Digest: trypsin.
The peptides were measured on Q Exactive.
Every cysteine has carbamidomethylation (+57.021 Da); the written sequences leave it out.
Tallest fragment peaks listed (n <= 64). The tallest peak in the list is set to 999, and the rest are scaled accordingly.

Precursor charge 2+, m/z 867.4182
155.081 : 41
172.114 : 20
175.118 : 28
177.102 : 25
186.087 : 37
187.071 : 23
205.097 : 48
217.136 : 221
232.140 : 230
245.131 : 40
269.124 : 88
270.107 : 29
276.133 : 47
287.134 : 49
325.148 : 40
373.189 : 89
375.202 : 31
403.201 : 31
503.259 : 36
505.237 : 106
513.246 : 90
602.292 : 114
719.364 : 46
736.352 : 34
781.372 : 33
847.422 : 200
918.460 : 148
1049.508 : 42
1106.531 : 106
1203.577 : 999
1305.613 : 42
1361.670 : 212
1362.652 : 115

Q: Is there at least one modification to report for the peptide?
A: Nope.

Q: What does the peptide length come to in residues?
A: It has 18 residues.

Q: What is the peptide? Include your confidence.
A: {"MLQGTPGMAGATITGDGR": "99%"}

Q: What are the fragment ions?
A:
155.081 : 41 [PG internal]
172.114 : 20 [n/a]
175.118 : 28 [y1]
177.102 : 25 [n/a]
186.087 : 37 [QG internal]
187.071 : 23 [n/a]
205.097 : 48 [n/a]
217.136 : 221 [a2]
232.140 : 230 [y2]
245.131 : 40 [b2]
269.124 : 88 [QGT-H2O internal]
270.107 : 29 [n/a]
276.133 : 47 [n/a]
287.134 : 49 [QGT internal]
325.148 : 40 [n/a]
373.189 : 89 [b3]
375.202 : 31 [n/a]
403.201 : 31 [n/a]
503.259 : 36 [n/a]
505.237 : 106 [y5]
513.246 : 90 [b5-H2O]
602.292 : 114 [y13 2+]
719.364 : 46 [y7]
736.352 : 34 [y16-H2O 2+]
781.372 : 33 [n/a]
847.422 : 200 [y9]
918.460 : 148 [y10]
1049.508 : 42 [y11]
1106.531 : 106 [y12]
1203.577 : 999 [y13]
1305.613 : 42 [n/a]
1361.670 : 212 [n/a]
1362.652 : 115 [n/a]

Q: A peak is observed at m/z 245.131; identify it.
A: At m/z 245.131 the ion is b2, which denotes the first 2 residues (ML), charge 1+.

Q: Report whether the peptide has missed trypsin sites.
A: Zero missed sites.

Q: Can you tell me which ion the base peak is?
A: At m/z 1203.577 the ion is y13, which denotes the last 13 residues (PGMAGATITGDGR), charge 1+.

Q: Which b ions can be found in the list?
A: b2 and b3.